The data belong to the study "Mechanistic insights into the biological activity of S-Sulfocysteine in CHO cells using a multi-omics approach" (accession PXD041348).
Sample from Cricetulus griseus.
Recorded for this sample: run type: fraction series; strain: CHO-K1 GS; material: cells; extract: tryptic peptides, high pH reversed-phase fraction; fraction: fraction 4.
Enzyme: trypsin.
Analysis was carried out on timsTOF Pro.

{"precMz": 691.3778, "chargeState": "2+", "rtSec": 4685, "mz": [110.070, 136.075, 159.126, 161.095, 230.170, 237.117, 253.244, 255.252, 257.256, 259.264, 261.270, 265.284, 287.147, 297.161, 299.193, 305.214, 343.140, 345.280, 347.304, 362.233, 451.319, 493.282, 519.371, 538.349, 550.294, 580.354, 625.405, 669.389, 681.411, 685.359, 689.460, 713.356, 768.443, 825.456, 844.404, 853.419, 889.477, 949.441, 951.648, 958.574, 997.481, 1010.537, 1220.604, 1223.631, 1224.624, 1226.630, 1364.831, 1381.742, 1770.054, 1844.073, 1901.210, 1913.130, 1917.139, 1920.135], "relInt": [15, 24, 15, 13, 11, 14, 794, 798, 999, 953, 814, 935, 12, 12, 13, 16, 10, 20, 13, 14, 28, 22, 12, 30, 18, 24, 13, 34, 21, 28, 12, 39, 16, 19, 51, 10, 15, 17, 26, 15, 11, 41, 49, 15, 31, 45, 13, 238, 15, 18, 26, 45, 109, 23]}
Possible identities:
#1 [TMTpro]-GMGYMSK[TMTpro]: 90%
PTMs: a TMTpro tag on the N-terminus and a TMTpro tag on K7
Elemental formula: C48[13C]14H102N10[15N]4O16S2
Calculated monoisotopic mass: 1380.7391 Da
Precursor mass error: +1.4 ppm
Explained intensity: 8%
Cleavages seen: 6 of 6
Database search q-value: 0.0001
Stretches of unproven order: none
Peak assignments: 136.08: Imm-Y, 305.21: tag ion, 362.23: b1, 451.32: y1, 493.28: b2, 538.35: y2, 550.29: b3, 669.39: y3, 685.36: a4, 713.36: b4, 844.40: b5, 889.48: y5, 1381.74: parent